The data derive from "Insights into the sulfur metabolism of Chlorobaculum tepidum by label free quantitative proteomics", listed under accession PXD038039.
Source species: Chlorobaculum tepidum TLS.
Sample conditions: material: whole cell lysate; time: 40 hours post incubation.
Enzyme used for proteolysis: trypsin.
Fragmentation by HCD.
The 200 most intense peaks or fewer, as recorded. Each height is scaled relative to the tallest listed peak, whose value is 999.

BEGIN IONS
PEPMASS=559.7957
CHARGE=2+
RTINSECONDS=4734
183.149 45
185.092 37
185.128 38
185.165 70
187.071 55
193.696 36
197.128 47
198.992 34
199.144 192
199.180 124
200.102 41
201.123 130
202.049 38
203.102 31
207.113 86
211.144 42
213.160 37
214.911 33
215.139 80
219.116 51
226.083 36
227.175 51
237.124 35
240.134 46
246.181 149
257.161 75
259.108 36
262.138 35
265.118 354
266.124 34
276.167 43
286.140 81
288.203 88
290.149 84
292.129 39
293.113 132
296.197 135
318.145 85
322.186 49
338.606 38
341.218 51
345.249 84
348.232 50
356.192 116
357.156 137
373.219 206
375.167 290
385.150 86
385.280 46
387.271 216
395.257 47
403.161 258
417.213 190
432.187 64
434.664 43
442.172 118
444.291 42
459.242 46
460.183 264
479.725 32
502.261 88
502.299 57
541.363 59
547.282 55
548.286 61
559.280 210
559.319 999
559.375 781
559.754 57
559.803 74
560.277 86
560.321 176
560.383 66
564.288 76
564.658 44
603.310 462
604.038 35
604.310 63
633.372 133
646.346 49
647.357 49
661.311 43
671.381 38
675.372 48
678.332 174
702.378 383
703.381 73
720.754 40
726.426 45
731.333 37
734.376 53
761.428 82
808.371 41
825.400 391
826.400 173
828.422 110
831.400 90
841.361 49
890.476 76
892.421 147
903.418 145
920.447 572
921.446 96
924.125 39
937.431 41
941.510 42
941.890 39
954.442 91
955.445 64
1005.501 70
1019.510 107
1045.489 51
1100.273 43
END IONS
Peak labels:
  199.144 b2
  276.167 y2
  356.192 y3-NH3
  373.219 y3
  417.213 b3
  502.261 y4
  603.310 y5
  604.310 y5 isotope
  702.378 y6
  703.381 y6 isotope
  903.418 y7-NH3
  920.447 y7
  921.446 y7 isotope
  1019.510 y8
Potential peptides:
1. VVW(diox)VTEPTR [0.90]
Modifications: dioxidation on W3
Molecular formula: C50H79N13O16
Monoisotopic mass: 1117.5768 Da
Error: +0.1 ppm
Explained intensity: 22%
Cleavages seen: 7 of 8
From protein: Metallo-beta-lactamase domain-containing protein (CT0187, Q8KFY3)
Taxon: Chlorobaculum tepidum
Measured neutral mass: 1117.577 Da
Stretches of unproven order: T8-R9